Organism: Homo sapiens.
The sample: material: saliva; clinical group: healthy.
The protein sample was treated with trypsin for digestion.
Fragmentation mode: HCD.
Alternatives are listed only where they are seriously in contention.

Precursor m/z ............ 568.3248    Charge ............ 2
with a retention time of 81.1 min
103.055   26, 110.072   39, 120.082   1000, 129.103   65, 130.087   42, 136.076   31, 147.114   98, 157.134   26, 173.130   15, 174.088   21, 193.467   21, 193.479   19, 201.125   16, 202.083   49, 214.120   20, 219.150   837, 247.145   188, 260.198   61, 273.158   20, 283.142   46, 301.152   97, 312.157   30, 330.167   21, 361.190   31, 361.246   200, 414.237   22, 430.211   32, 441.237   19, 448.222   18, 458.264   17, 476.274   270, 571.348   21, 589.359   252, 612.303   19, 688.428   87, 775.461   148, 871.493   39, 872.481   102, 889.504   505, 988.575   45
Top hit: FVNSVIN(+0.98)TLK
Est. probability: 99%
Elemental formula: C52H86N12O16
Share of listed intensity explained: 95%
Cleavages seen: 9 of 9
Protein's organism: Homo sapiens
Observed mass: 1134.635 Da
Residues whose order the peaks leave open: none
Assignments: 120.082 -> imm(F), 129.103 -> y1-H2O, 130.087 -> y1-NH3, 147.114 -> y1, 174.088 -> int NS-CO, 202.083 -> int NS, 214.120 -> int VN, 219.150 -> a2, 247.145 -> b2, 260.198 -> y2, 283.142 -> int VNS-H2O, 301.152 -> int VNS, 312.157 -> int IN(+0.98)T-H2O, 330.167 -> int IN(+0.98)T, 361.190 -> b3, 361.246 -> y3, 414.237 -> int NSVI, 430.211 -> b4-H2O, 448.222 -> b4, 458.264 -> y4-H2O, 476.274 -> y4, 571.348 -> y5-H2O, 589.359 -> y5, 688.428 -> y6, 775.461 -> y7, 871.493 -> y8-H2O, 872.481 -> y8-NH3, 889.504 -> y8, 988.575 -> y9